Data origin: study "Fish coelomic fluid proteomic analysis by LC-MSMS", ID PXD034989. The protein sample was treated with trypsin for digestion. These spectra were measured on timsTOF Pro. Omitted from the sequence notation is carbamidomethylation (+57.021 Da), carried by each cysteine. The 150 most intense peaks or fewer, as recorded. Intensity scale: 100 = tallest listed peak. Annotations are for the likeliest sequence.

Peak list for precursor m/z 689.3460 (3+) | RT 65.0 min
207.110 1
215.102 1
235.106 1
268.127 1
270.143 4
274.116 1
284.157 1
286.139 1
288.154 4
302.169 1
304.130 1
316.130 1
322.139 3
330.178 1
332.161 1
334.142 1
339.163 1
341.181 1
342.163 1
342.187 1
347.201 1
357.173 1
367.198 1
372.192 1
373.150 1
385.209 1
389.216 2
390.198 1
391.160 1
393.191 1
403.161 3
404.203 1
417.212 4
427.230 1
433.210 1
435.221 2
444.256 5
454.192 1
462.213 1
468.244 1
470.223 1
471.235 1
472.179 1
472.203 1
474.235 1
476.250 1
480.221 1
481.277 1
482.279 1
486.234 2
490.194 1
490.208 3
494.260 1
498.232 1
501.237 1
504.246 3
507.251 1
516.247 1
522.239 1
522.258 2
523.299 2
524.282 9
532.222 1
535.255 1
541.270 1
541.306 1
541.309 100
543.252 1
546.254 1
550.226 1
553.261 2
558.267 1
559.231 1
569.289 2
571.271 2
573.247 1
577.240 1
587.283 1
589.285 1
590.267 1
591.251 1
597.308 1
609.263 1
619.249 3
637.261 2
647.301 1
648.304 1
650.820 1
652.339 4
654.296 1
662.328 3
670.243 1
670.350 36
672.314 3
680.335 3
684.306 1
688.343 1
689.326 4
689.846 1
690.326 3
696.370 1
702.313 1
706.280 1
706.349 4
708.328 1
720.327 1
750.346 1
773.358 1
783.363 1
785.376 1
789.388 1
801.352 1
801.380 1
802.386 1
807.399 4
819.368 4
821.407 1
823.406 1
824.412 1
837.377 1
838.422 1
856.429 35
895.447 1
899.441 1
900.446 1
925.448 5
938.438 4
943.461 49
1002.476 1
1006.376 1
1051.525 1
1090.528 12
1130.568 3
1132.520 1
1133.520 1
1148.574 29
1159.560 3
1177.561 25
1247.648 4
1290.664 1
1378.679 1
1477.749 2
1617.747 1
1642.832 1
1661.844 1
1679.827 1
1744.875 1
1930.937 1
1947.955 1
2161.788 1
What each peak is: b(2) at 215.102, b(3)-H2O at 268.127, internal-TTV-H2O at 284.157, b(3) at 286.139, internal-TTV at 302.169, internal-GTY-H2O at 304.130, internal-GTY at 322.139, internal-TVM at 332.161, y(7)++ at 404.203, internal-TTVM at 433.210, y(4) at 468.244, b(5)-H2O at 470.223, y(5) at 569.289, b(6)-H2O at 571.271, b(6) at 589.285, y(6) at 706.349, y(7)-H2O at 789.388, b(8)-H2O at 801.380, b(8)-H2O 13C at 802.386, y(7) at 807.399, y(8) at 938.438, y(9) at 1051.525, y(10)-H2O at 1130.568, y(10) at 1148.574, y(11) at 1247.648, y(12) at 1378.679, y(13) at 1477.749, y(15)-H2O at 1661.844
Plausible peptides:
1. VDATTTVMVPLMTHTGTYK - 99%
Modified residues: none
Elemental formula: C90H148N22O29S2
Theoretical neutral mass: 2065.0224 Da
Error: -3.0 ppm
Share of listed intensity explained: 15%
Backbone bonds with an ion: 12 of 18
Order not shown by the fragments: V1-D2, G16-K19